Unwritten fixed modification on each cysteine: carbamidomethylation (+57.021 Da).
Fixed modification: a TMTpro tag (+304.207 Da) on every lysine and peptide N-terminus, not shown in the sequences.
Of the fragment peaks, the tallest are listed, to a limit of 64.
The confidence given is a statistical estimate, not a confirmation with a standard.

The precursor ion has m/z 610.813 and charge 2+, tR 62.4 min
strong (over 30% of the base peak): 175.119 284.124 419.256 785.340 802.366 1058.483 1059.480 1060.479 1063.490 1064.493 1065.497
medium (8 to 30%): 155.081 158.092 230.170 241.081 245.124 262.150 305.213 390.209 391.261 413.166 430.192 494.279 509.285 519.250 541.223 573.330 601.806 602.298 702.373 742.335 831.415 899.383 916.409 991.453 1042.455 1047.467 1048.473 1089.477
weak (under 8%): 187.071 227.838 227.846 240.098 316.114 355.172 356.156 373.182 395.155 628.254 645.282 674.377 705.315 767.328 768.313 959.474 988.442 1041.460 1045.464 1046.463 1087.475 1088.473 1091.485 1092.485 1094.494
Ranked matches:
1. NPGEEQSR (prob. 99%)
Modifications: only the fixed ones
Molecular formula: C43[13C]7H82N14[15N]2O19
Calculated monoisotopic mass: 1219.6118 Da
Matched intensity: 41%
Bond coverage: 7 of 7
Protein: Corepressor interacting with RBPJ 1 (CIR1, Q86X95)
Protein positions: 410-417
Organism: Homo sapiens
Precursor neutral mass: 1219.611 Da
Assigned peaks: y(1)-17 (158.09), y(1) (175.12), y(2)-17 (245.12), y(2) (262.15), PGE internal (284.12), intact tag (305.21), GEE internal (316.11), y(3)-17 (373.18), y(3) (390.21), a(1) (391.26), PGEE internal (413.17), b(1) (419.26), y(4) (519.25), PGEEQ internal (541.22), b(3) (573.33), prec-18^2 (601.81), prec-17^2 (602.30), PGEEQS internal (628.25), a(4) (674.38), b(4) (702.37), y(6) (705.32), y(7)-17 (785.34), y(7) (802.37), b(5) (831.42), b(6) (959.47)

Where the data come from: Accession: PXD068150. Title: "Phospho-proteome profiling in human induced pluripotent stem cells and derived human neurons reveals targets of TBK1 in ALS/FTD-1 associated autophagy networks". Sample origin: Homo sapiens. Experimental condition: method: TMTpro 18-plex, Orbitrap HCD MS2. The proteins were cleaved with trypsin. Tandem mass spectra were obtained by HCD.